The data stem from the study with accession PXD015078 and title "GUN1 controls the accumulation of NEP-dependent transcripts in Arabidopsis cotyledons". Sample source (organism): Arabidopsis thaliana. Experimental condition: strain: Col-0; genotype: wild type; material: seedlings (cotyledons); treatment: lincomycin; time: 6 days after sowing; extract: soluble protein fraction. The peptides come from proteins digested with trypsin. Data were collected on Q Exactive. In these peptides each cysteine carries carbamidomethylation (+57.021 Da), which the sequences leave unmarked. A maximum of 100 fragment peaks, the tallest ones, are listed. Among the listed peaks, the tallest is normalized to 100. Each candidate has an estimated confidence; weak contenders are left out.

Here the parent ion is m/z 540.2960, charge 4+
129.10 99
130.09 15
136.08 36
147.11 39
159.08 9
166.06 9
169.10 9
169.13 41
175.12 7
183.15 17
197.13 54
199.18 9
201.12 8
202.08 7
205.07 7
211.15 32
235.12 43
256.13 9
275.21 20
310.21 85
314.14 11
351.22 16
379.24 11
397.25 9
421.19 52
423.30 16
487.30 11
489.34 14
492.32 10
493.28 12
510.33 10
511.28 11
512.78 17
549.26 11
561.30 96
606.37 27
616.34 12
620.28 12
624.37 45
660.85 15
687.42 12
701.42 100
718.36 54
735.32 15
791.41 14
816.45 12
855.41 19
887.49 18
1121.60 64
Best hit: IPVISNVDAQPHADPDTIKK
Posterior probability: 98%
Formula: C95H156N26O31; Monoisotopic mass: 2157.1430 Da; Mass error: +5.5 ppm; Intensity explained: 82%; Bonds covered: 15 of 19; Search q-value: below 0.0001; Precursor neutral mass: 2157.155 Da
Ions assigned: [(129.10, "y(1)-H2O"), (130.09, "y(1)-NH3"), (147.11, "y(1)"), (169.13, "internal PV-CO"), (183.15, "a(2)"), (197.13, "internal PV"), (201.12, "internal IS"), (202.08, "internal SN"), (211.15, "b(2)"), (235.12, "internal PH"), (275.21, "y(2)"), (310.21, "b(3)"), (314.14, "internal PDT"), (351.22, "y(6)²⁺"), (397.25, "internal PVIS"), (421.19, "internal PHAD"), (423.30, "b(4)"), (489.34, "y(4)"), (492.32, "b(5)-H2O"), (510.33, "b(5)"), (512.78, "y(9)²⁺"), (561.30, "y(10)²⁺"), (606.37, "b(6)-H2O"), (624.37, "b(6)"), (660.85, "y(12)²⁺"), (701.42, "y(6)"), (718.36, "y(13)²⁺"), (816.45, "y(7)"), (887.49, "y(8)"), (1121.60, "y(10)")]